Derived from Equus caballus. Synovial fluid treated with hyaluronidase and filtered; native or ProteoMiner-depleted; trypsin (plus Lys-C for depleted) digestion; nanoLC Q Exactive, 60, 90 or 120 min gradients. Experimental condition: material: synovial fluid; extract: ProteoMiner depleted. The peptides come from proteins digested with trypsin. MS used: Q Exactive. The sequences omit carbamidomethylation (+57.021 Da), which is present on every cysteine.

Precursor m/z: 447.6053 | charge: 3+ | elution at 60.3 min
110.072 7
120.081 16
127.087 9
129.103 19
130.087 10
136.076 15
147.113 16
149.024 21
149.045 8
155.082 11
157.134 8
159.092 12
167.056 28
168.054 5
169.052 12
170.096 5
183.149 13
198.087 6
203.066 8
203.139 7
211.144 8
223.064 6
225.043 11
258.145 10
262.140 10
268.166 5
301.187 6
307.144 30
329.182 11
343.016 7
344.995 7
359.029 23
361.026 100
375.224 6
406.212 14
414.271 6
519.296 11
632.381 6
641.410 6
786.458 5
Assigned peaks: y1 +K = 147.113 | y2 +C = 307.144 | y3 +V = 406.212 | y4 +I = 519.296 | y5 +L = 632.381 | y7 +GP = 786.458 | b4 = 329.182 | y1-H2O = 129.103 | y1-NH3 = 130.087 | a2 = 157.134 | a4 = 301.187 | internal-SGL = 258.145 | internal-IGP = 268.166
Candidate: IASGLIGPLIVCK (confident)
Calculated monoisotopic mass: 1339.7897 Da
Matched intensity: 29%
Backbone bonds with an ion: 7 of 12
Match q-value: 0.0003
Observed mass: 1339.794 Da
Termini: one end was not made by the enzyme
Residues the ladder does not order: I1-G4, G7-P8